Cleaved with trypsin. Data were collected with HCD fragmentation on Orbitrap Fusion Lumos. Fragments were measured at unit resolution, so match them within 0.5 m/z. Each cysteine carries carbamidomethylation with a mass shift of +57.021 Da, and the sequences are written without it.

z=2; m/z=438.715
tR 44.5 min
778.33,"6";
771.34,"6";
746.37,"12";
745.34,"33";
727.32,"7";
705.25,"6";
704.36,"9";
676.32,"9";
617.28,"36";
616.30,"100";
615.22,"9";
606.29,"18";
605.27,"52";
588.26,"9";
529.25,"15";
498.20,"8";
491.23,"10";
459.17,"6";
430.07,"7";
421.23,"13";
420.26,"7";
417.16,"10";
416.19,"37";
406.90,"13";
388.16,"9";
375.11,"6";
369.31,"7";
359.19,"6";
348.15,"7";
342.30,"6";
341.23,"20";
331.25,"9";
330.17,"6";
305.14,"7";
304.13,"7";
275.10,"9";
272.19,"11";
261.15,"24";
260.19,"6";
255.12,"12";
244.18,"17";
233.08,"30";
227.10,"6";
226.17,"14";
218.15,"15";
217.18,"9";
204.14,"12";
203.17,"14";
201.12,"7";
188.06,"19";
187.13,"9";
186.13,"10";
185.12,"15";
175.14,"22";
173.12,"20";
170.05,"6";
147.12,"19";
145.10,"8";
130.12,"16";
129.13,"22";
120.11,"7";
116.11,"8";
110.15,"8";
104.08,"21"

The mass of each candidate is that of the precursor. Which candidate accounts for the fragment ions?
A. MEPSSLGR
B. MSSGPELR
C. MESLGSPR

The answer is MESLGSPR, option C.

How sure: high, 99%
What each peak is: 175.14 [y1], 272.19 [y2], 359.19 [y3], 416.19 [y4], 529.25 [y5], 616.30 [y6], 745.34 [y7], 261.15 [b2], 348.15 [b3], 605.27 [b6], 255.12 [y2-NH3], 727.32 [y7-H2O], 330.17 [b3-H2O], 233.08 [a2], 417.16 [y4 iso1], 606.29 [b6 iso1], 617.28 [y6 iso1], 746.37 [y7 iso1]